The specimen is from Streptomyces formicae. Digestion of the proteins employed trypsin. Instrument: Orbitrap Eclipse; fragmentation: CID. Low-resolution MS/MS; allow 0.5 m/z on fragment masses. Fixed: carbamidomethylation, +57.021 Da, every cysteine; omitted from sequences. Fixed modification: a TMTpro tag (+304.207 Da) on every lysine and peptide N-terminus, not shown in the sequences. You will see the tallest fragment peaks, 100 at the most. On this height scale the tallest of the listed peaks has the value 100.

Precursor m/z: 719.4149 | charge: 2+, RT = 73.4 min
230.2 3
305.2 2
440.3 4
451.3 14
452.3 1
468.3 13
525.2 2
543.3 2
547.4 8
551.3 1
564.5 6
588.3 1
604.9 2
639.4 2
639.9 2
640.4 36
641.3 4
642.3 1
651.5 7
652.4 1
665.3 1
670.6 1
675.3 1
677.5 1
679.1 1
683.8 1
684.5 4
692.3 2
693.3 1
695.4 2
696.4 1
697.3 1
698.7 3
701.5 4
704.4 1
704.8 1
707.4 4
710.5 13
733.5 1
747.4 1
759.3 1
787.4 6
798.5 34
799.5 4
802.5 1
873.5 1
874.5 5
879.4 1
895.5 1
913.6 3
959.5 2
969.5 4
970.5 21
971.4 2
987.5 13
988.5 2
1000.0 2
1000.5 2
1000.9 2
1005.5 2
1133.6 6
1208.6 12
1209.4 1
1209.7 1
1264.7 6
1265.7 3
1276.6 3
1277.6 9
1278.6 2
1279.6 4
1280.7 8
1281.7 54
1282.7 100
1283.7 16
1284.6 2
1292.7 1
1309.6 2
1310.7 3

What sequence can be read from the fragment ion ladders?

Charge 2+ and m/z 719.4149 put the neutral mass of the precursor at 1436.815 Da.

The y series goes from the C-terminus, and its starting value is water plus a proton (19.018):
y1 451.3: +432.3 = K(+304.21)
y2 564.5: +113.2 = L/I
y3 651.5: +87.0 = S
y4 798.5: +147.0 = F
y5 913.6: +115.1 = D
y6 970.5: +56.9 = G
Interval from the last y ion to the full peptide (MH+): 467.3 = Y with the terminal +304.21

b ions read from the N-terminal end; the starting point is a proton (1.007):
b1 468.3: +467.3 = Y with the terminal +304.21
b3 640.4: +172.1 = tentatively A + T, or D + G, order unknown
b4 787.4: +147.0 = F
b5 874.5: +87.1 = S
b6 987.5: +113.0 = L/I
From the end of the b ladder to the whole peptide (MH+, less water): 432.3 = K(+304.21)

Peptide: YGDFSLK | calculated mass: 1436.816 Da. The steps do not tell L from I, so the letters chosen there are not shown by the ladders.

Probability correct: 99%
Fragment matches:
  640.4 b3
  798.5 y4
  970.5 y6
  451.3 y1
  468.3 b1
  710.5 parent-18^2
  987.5 b6
  547.4 y2-17
  651.5 y3
  564.5 y2
  787.4 b4
  874.5 b5
  440.3 a1
  799.5 y4 isotope
  969.5 b6-18
  641.3 b3 isotope
  913.6 y5
  971.4 y6 isotope
  988.5 b6 isotope
  452.3 y1 isotope
  652.4 y3 isotope